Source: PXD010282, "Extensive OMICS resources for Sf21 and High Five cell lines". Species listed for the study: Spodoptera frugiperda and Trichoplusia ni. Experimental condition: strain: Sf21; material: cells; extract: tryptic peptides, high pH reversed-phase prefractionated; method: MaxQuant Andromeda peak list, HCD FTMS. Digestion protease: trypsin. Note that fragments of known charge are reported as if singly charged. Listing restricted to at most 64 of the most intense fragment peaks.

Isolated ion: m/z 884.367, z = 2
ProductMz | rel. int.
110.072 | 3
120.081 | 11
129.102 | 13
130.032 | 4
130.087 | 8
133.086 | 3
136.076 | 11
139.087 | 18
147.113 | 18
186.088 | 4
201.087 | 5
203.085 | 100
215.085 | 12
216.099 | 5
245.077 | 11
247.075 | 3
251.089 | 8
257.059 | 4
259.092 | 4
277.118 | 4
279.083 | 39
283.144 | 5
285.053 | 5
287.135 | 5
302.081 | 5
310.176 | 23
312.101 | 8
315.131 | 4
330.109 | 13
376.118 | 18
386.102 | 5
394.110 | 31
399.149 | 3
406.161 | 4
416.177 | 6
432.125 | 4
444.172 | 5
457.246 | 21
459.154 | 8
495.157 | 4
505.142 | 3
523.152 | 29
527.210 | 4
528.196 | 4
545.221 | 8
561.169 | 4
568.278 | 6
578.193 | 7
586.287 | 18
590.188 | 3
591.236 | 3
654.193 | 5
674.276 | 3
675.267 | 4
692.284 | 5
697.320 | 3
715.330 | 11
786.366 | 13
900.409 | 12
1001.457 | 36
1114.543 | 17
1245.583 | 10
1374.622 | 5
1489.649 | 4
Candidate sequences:
1. M(ox)MDEMITNAEEFYK (0.60)
2. MM(ox)DEMITNAEEFYK (0.35)
Too few site-determining ions to place the modification firmly.
From protein: serine--tRNA ligase (SFRICE_019475, A0A2H1WKB7)
Taxon: Spodoptera frugiperda
Annotated peaks (top candidate):
y1+	147.113
y2+	310.176
y3+	457.246
y4+	586.287
y5+	715.330
y6+	786.366
y7+	900.409
y8+	1001.457
y9+	1114.543
y10+	1245.583
y11+	1374.622
y12+	1489.649
b2+	279.083
b3+	394.110
b4+	523.152
b5+	654.193
y1-H2O+	129.102
y1-NH3+	130.087
y4-H2O+	568.278
y5-H2O+	697.320
b2-CH4SO+	215.085
b3-CH4SO+	330.109
b4-CH4SO+	459.154
b4-H2O+	505.142
a2+	251.089
a4+	495.157
int. NA	186.088
int. AE	201.087
int. TN	216.099
int. DE	245.077
int. MD	247.075
int. EE	259.092
int. EF	277.118
int. TNA	287.135
int. NAE	315.131
int. MDE	376.118
int. EEF	406.161
int. TNAE	416.177
int. NAEE	444.172
imm. F	120.081
imm. Y	136.076